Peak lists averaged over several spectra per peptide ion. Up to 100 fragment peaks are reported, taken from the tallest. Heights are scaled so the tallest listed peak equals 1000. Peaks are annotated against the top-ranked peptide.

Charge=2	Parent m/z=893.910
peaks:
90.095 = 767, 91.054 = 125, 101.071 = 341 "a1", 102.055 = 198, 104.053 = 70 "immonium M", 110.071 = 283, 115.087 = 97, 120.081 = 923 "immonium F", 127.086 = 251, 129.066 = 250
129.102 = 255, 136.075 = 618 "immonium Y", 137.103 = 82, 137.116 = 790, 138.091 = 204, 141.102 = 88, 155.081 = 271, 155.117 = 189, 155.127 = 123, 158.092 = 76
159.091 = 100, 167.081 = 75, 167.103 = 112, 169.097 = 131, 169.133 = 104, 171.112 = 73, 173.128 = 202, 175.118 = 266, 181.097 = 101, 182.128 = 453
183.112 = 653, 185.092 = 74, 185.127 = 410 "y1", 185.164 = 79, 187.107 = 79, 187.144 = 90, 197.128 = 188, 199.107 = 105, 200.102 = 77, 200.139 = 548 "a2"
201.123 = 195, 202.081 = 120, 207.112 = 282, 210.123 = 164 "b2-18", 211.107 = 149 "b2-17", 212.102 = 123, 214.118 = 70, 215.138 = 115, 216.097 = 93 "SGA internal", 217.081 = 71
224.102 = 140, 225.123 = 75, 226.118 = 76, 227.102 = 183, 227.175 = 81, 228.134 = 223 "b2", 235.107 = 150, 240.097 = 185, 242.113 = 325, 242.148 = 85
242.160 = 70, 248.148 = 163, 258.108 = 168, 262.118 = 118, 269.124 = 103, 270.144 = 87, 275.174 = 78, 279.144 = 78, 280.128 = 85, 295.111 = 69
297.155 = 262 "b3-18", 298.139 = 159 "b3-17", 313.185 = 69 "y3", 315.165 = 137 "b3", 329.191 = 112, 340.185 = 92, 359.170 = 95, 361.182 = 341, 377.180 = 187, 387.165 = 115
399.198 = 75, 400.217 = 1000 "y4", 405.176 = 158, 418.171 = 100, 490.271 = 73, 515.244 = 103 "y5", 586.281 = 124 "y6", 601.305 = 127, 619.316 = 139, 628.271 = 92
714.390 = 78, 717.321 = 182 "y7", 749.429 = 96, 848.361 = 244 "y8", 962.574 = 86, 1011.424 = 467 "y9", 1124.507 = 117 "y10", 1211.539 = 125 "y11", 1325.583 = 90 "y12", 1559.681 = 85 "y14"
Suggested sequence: QVSFNSIYMMADSGAR[Label:13C(6)15N(4)]
Confidence: 0.99
PTMs: a heavy SILAC label on R16
Matched intensity: 35%
Backbone bonds with an ion: 13 of 15
Species: Escherichia coli
Order not shown by the fragments: Q1-V2, G14-A15

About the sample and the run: Species of origin: Escherichia coli. Fragmented by HCD.